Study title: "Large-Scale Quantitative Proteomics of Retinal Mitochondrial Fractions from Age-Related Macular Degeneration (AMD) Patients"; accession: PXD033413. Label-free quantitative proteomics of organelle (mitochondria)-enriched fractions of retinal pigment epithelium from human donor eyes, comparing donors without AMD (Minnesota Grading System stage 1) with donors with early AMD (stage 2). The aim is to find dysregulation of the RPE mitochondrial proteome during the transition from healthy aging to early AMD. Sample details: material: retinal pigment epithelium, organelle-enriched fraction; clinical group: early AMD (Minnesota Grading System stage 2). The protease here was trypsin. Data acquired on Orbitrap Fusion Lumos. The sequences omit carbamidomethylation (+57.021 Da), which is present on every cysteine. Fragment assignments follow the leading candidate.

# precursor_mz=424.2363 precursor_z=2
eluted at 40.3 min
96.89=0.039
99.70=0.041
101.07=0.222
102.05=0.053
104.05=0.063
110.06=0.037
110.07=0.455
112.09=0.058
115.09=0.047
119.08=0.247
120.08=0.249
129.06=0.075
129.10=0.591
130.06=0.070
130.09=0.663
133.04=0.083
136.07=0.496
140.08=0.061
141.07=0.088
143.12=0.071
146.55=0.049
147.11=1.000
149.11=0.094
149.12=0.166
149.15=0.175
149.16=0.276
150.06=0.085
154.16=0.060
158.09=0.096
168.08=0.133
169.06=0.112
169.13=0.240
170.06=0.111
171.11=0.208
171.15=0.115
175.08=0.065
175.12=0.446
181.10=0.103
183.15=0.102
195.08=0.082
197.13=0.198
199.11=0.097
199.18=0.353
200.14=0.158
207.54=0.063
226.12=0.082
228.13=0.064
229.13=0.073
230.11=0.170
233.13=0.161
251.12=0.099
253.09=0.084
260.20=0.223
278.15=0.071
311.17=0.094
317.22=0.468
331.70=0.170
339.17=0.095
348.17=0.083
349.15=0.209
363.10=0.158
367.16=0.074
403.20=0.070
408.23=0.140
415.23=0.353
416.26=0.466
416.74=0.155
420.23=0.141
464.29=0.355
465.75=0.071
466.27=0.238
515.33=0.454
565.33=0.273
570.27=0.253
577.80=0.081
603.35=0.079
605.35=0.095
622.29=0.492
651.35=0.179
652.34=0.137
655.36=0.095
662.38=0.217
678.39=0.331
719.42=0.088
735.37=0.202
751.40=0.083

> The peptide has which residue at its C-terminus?
K, lysine.

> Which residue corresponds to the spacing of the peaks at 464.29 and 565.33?
The gap comes to 101.04. The residue that fits is threonine (T), residue mass 101.05.

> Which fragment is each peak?
m/z 147.11: y1+ +K
m/z 260.20: y2+ +I
m/z 317.22: y3+ +G
m/z 464.29: y4+ +F
m/z 565.33: y5+ +T
m/z 662.38: y6+ +P
m/z 331.70: y6++
m/z 129.10: y1-H2O+
m/z 130.09: y1-NH3+
m/z 168.08: b2-H2O+
m/z 169.06: b2-NH3+
m/z 367.16: b4-NH3+
m/z 570.27: b6-H2O+
m/z 101.07: a1+
m/z 158.09: a2+
m/z 415.23: precursor-H2O++
m/z 403.20: internal GPTF
m/z 120.08: Imm-F

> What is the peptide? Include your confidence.
#1 QGPTFGIK (99%)

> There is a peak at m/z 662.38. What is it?
The signal at m/z 662.38 is annotated y6+: the last 6 residues (PTFGIK), charge 1+.

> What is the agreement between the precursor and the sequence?
theoretical_mz=424.2373; error=-2.2 ppm.